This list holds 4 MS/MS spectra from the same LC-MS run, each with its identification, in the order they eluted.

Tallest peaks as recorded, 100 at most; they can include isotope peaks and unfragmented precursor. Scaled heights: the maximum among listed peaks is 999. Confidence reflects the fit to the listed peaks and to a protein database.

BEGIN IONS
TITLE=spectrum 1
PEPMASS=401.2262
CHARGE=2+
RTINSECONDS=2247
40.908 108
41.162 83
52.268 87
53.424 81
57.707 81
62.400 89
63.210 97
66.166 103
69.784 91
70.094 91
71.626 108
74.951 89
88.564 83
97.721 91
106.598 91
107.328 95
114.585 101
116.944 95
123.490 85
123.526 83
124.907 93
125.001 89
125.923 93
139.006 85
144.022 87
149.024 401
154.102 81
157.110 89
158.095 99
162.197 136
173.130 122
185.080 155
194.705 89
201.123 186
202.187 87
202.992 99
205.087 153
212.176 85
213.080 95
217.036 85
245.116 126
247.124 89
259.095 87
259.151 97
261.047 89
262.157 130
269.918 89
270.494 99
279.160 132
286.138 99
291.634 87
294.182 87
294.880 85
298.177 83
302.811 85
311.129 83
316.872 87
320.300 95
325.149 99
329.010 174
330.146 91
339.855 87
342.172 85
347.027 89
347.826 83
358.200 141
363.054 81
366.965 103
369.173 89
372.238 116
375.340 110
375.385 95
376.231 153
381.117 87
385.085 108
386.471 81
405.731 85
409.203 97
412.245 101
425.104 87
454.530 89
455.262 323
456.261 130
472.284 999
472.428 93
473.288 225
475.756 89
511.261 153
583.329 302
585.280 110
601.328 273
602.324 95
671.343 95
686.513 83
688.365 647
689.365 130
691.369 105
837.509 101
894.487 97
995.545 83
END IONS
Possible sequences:
* LSEPLSR	0.85
Calculated monoisotopic mass: 800.4392 Da
Error: -1.7 ppm
Intensity explained: 31%
Ions assigned: y4 (472.284), y6 (688.365), y4-NH3 (455.262), y5-H2O (583.329), y5 (601.328), y4 M+1 (473.288), b2 (201.123), y4-NH3 M+1 (456.261), y6 M+1 (689.365), a2 (173.130), y1-NH3 (158.095), b4-H2O (409.203), y6-NH3 (671.343), y1-H2O (157.110), internal PLS (298.177)

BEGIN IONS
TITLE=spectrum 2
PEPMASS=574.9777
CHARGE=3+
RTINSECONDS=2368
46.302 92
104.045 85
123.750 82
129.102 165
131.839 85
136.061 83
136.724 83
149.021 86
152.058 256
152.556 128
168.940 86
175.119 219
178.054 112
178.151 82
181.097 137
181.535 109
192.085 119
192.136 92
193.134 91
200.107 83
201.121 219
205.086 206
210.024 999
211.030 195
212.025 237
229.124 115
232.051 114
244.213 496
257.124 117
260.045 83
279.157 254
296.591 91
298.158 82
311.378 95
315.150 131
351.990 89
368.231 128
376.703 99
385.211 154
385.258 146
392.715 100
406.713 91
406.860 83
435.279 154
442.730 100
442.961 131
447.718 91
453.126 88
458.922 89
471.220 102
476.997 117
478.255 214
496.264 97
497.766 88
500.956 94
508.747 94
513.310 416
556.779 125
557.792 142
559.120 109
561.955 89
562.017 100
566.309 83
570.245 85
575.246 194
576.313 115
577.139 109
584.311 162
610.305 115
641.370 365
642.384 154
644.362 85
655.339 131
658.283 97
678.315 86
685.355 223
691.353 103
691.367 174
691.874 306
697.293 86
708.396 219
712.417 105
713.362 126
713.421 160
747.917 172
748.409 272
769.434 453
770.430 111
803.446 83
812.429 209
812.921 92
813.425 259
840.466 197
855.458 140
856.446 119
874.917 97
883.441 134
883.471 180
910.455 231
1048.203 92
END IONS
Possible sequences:
* VEIARGGEAAGAQQPLR	0.99
Calculated monoisotopic mass: 1721.9173 Da
Error: -3.5 ppm
Intensity explained: 23%
Ions assigned: y7 (769.434), y4 (513.310), y5 (641.370), y1 (175.119), a2 (201.121), b8 (812.429), y8 (840.466), b9 (883.471), y14++ (691.367), y15++ (747.917), y3 (385.258), y3-NH3 (368.231), internal GAQ (257.124), y7 M+1 (770.430), y6 (712.417), y7-NH3++ (376.703), y3++ (193.134), b8++ (406.713)

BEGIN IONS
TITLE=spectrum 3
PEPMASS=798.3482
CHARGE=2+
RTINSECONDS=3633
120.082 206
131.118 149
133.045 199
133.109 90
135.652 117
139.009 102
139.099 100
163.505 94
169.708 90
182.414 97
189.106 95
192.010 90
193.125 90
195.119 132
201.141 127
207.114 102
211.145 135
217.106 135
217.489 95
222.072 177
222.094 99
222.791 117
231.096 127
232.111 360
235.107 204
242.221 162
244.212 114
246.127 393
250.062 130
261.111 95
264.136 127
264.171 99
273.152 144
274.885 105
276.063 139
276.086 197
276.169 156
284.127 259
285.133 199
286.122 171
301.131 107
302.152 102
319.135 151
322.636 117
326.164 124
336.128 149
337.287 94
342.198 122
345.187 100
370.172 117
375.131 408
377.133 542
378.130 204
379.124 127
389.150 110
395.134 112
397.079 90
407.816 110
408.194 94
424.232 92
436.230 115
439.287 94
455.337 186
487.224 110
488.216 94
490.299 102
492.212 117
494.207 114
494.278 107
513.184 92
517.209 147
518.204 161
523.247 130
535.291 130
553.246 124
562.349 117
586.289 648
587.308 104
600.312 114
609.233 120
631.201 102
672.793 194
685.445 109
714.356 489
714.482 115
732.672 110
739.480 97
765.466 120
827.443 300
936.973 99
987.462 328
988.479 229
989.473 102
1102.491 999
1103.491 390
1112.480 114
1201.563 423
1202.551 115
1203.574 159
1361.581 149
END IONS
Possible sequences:
* FSC[Carbamidomethyl]VDC[Carbamidomethyl]LQYFTR	0.99
Calculated monoisotopic mass: 1594.6908 Da
Error: -5.6 ppm
Intensity explained: 38%
Ions assigned: y8 (1102.491), y4 (586.289), b3-H2O (377.133), y5 (714.356), y9 (1201.563), internal C[Carbamidomethyl]VD (375.131), y8 M+1 (1103.491), y7 (987.462), y6 (827.443), imm F (120.082), b2 (235.107), y10-NH3++ (672.793), y2 (276.169), y10 (1361.581), internal DC[Carbamidomethyl]LQ (517.209), b5 (609.233), b4 (494.207), b3 (395.134), internal DC[Carbamidomethyl]L (389.150), a2 (207.114), internal VDC[Carbamidomethyl]L (488.216)

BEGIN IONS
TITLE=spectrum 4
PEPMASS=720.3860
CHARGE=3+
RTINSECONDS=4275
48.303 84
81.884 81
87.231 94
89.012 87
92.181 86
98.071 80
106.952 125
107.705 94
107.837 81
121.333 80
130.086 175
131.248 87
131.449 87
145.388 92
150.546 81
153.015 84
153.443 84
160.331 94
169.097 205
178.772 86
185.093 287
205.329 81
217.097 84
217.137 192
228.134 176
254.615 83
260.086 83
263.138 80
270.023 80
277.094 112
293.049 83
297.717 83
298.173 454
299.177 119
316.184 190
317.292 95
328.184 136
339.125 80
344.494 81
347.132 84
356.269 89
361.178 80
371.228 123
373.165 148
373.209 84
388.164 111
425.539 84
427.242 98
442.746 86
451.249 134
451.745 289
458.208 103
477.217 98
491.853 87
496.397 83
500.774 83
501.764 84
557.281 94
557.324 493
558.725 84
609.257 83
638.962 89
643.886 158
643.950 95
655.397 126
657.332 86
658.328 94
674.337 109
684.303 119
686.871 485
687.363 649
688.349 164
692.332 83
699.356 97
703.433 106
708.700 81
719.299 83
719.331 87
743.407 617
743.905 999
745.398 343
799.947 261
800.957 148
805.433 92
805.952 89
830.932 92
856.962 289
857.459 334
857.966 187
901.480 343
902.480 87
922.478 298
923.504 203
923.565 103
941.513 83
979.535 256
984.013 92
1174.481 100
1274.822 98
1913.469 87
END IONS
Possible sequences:
* TTLMNLLSGDIVPVTGESRR	0.90
Calculated monoisotopic mass: 2158.1416 Da
Error: -2.5 ppm
Intensity explained: 45%
Ions assigned: y14++ M+1 (743.905), y6-H2O (687.363), y14++ (743.407), y10++ (557.324), y13++ (686.871), b3-H2O (298.173), y8 (901.480), b8-NH3 (857.459), y17++ (922.478), y16++ (856.962), b2-H2O (185.093), y15++ (799.947), b3 (316.184), y6-NH3 (688.349), internal DIV (328.184), y8++ (451.249), internal LLSG (371.228), b3-H2O M+1 (299.177), b19-H2O++ (984.013), y8 M+1 (902.480), b6-NH3 (657.332), internal SGD (260.086), y9++ (500.774)

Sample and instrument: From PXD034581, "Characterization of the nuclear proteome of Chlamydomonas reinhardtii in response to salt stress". Sample species: Chlamydomonas reinhardtii. Peptides were generated by digestion with trypsin. Acquisition instrument: maXis.